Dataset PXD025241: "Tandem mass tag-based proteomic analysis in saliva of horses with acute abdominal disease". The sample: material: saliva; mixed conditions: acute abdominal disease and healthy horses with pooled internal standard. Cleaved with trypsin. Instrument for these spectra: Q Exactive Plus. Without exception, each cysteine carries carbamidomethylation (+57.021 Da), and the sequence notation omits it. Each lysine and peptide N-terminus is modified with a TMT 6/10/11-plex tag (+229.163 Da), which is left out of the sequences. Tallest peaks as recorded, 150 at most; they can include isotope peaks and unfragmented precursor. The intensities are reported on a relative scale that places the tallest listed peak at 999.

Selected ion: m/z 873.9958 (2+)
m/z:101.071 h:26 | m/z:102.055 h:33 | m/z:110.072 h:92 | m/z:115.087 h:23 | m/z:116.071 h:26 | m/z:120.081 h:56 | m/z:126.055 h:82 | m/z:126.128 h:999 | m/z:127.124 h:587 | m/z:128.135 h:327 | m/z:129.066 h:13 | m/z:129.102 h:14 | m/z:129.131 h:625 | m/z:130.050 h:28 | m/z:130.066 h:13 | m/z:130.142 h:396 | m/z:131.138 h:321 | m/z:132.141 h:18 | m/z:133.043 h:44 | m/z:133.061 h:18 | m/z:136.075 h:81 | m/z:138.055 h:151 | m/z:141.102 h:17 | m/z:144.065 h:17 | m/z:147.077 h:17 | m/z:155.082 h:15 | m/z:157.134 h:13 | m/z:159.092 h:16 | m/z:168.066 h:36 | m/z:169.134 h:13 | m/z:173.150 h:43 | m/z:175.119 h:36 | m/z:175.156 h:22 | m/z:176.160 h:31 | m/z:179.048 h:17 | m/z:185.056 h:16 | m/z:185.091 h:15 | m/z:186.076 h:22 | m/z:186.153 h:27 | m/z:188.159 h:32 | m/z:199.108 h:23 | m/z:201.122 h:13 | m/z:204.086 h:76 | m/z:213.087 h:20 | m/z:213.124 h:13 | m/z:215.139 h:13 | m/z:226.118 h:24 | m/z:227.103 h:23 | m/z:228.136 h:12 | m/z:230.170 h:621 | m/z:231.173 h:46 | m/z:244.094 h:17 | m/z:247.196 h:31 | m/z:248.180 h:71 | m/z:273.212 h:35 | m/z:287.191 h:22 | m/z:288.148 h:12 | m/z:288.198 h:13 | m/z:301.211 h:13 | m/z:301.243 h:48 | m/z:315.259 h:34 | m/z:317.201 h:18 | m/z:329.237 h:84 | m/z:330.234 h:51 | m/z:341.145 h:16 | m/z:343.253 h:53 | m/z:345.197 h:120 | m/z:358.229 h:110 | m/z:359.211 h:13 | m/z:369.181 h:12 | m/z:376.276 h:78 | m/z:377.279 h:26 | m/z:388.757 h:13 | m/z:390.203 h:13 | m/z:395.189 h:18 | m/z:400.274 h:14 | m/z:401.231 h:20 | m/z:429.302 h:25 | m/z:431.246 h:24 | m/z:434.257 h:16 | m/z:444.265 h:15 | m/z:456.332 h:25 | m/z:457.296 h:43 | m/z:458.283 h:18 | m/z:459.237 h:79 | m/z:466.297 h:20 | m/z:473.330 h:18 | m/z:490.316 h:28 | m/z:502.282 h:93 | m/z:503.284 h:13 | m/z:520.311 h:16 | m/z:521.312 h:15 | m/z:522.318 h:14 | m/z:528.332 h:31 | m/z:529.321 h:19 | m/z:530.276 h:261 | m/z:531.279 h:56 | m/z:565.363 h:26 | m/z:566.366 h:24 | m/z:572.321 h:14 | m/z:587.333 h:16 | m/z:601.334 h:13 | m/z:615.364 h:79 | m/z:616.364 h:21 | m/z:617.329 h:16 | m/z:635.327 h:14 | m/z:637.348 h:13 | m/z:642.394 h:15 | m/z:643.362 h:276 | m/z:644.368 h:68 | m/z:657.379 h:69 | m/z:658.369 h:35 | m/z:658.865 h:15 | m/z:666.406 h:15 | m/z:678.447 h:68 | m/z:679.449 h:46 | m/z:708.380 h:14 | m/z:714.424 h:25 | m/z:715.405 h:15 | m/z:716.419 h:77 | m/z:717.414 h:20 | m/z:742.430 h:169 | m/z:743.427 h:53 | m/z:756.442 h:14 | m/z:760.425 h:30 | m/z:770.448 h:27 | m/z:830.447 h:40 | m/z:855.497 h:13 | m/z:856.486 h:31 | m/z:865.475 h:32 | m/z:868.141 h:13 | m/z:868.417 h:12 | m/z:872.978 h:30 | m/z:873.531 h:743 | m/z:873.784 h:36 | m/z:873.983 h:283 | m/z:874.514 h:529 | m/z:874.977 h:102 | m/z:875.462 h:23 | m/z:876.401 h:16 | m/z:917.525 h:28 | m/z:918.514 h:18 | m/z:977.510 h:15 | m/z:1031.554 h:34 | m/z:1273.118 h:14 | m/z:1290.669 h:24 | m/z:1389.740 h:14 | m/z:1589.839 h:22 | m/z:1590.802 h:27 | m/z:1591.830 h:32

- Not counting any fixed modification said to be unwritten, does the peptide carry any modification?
  No, there is none to report.

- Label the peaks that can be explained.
  101.071: Q immonium, 102.055: E immonium, 120.081: F immonium, 126.128: tag reporter, 127.124: tag reporter, 128.135: tag reporter, 129.131: tag reporter, 130.142: tag reporter, 131.138: tag reporter, 132.141: tag reporter isotope, 230.170: cleaved tag, 231.173: cleaved tag isotope, 330.234: a_1+, 358.229: b_1+, 376.276: y_1+, 377.279: y_1+ isotope, 429.302: a_2+, 457.296: b_2+, 490.316: y_2+, 528.332: b_3+, 657.379: b_4+, 716.419: y_4+, 770.448: b_5+, 830.447: y_5+, 865.475: precursor-NH3++, 873.983: precursor++, 917.525: b_6+, 977.510: y_6+, 1031.554: b_7+, 1290.669: y_9+, 1389.740: y_10+

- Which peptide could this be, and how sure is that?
  * QVAELFNPENK, high, 99%

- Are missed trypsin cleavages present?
  None present.